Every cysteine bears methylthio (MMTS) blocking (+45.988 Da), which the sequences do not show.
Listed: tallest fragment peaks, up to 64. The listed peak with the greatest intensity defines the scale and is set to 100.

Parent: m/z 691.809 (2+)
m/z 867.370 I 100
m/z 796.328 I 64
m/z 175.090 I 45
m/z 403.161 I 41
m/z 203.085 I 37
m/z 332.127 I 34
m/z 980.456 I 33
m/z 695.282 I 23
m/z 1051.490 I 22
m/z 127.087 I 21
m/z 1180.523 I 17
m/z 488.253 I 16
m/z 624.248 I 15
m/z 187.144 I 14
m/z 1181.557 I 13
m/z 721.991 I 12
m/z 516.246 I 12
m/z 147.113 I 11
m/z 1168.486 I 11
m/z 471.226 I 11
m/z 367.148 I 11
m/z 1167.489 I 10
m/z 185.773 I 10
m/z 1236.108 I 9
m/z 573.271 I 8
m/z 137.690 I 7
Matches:
1. AMEALATAEQACK - 99%
Modified residues: only the fixed ones
Molecular formula: C55H95N15O20S3
Bond coverage: 9 of 12
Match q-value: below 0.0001
Species: Homo sapiens
Observed mass: 1381.603 Da
Fragment assignments: y1 at 147.113 | a2 at 175.090 | b2 at 203.085 | b3 at 332.127 | y3 at 367.148 | b4 at 403.161 | a5 at 488.253 | b5 at 516.246 | y5 at 624.248 | y6 at 695.282 | y7 at 796.328 | y8 at 867.370 | y9 at 980.456 | y10 at 1051.490 | y11 at 1180.523

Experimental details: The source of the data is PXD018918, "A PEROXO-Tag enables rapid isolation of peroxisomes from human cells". Source species: Homo sapiens. Experimental condition: strain: HEK293T; material: whole-cell lysate; extract: none (whole-cell digest); pool: Control-PEROXO and HA-PEROXO cells combined, high pH fractionated. Proteolysis: trypsin. Data were collected on Q Exactive HF-X.